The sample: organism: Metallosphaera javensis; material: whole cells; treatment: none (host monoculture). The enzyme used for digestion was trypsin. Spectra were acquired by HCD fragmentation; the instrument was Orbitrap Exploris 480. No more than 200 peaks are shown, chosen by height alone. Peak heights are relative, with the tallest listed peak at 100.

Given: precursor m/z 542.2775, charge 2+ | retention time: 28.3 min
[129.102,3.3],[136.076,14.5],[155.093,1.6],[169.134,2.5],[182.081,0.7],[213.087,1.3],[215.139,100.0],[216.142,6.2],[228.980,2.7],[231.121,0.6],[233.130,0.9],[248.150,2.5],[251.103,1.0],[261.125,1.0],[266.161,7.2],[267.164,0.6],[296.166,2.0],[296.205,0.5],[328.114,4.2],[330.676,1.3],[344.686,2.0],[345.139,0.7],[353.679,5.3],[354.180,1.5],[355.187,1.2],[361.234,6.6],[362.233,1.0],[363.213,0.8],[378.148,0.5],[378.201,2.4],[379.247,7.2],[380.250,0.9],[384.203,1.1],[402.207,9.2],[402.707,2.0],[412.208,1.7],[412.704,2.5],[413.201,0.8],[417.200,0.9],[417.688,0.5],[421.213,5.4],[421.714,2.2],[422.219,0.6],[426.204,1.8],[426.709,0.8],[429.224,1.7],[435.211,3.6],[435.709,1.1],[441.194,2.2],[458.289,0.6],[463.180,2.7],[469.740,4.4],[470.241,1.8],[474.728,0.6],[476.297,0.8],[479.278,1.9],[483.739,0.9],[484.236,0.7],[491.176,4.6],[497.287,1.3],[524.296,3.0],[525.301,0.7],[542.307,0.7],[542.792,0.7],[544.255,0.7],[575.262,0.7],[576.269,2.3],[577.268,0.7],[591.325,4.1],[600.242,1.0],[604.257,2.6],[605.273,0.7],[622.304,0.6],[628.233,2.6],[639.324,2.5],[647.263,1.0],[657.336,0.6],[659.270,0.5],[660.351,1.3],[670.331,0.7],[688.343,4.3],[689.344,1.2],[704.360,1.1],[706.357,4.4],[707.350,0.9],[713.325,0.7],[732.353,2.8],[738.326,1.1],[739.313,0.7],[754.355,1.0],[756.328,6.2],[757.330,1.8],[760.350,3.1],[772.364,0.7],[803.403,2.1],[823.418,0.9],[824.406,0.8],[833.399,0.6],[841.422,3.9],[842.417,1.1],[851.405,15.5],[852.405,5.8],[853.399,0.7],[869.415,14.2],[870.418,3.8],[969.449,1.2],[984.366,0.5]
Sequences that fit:
#1 HKLPDDYPV, 0.99
Matched intensity: 67% | Bonds covered: 7 of 8 | Precursor neutral mass: 1082.540 Da | Stretches of unproven order: H1-K2
Peaks accounted for: Y immonium = 136.076 | internal PD = 213.087 | y2 = 215.139 | y2+i = 216.142 | internal YP-CO = 233.130 | b2-H2O = 248.150 | internal YP = 261.125 | b2 = 266.161 | b2+i = 267.164 | b5^2 = 296.166 | internal PDD = 328.114 | b6^2 = 353.679 | b6^2+i = 354.180 | b3-H2O = 361.234 | y3 = 378.201 | b3 = 379.247 | b3+i = 380.250 | b7-H2O^2 = 426.204 | b7-H2O^2+i = 426.709 | b7^2 = 435.211 | b7^2+i = 435.709 | b4-H2O = 458.289 | b8-H2O^2 = 474.728 | b4 = 476.297 | b8^2 = 483.739 | b8^2+i = 484.236 | internal PDDY = 491.176 | b5 = 591.325 | b6-H2O = 688.343 | b6-H2O+i = 689.344 | b6 = 706.357 | a7 = 841.422 | b7-H2O = 851.405 | b7-H2O+i = 852.405 | b7 = 869.415 | b7+i = 870.418